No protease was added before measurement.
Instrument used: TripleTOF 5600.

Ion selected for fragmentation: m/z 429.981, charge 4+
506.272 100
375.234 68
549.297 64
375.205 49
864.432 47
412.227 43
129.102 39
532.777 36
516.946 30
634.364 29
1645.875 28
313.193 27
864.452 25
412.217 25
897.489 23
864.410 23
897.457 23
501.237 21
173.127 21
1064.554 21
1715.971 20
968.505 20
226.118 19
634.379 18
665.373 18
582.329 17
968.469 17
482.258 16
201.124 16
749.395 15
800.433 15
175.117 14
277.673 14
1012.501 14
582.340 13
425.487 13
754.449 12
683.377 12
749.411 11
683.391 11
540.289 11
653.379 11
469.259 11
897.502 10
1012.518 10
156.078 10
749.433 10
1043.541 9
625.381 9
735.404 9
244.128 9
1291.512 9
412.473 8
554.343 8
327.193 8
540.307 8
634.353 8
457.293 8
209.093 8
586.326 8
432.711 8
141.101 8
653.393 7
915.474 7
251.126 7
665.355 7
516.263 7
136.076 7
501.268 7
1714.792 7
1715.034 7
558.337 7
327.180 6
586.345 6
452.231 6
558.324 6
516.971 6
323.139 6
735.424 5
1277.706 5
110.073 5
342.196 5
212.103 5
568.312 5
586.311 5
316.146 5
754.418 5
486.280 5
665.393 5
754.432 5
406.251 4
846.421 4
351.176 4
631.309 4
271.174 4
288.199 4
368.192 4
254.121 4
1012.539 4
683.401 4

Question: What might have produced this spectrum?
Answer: APNRTITVDDKMSLR (0.99)

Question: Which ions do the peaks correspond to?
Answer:
  141.101 a2
  173.127 internal-TV-CO
  175.117 y1
  201.124 internal-TV
  212.103 internal-PN
  244.128 internal-DK
  271.174 y2-NH3
  288.199 y2
  316.146 internal-TVD
  327.193 b6++
  375.205 y6++
  375.234 y3
  412.227 y14++++
  412.473 y14++++ M+1
  425.487 parent-H2O++++
  432.711 y7++
  469.259 internal-PNRT
  482.258 y8++
  506.272 y4
  516.946 y13+++
  532.777 y9++
  540.289 b5
  549.297 y14+++
  582.340 internal-PNRTI
  625.381 a6
  631.309 y11-NH3++
  634.364 y5
  653.379 b6
  683.391 internal-PNRTIT
  749.395 y6
  754.418 b7
  846.421 y7-H2O
  864.432 y7
  968.505 b9
  1064.554 y9
  1645.875 y14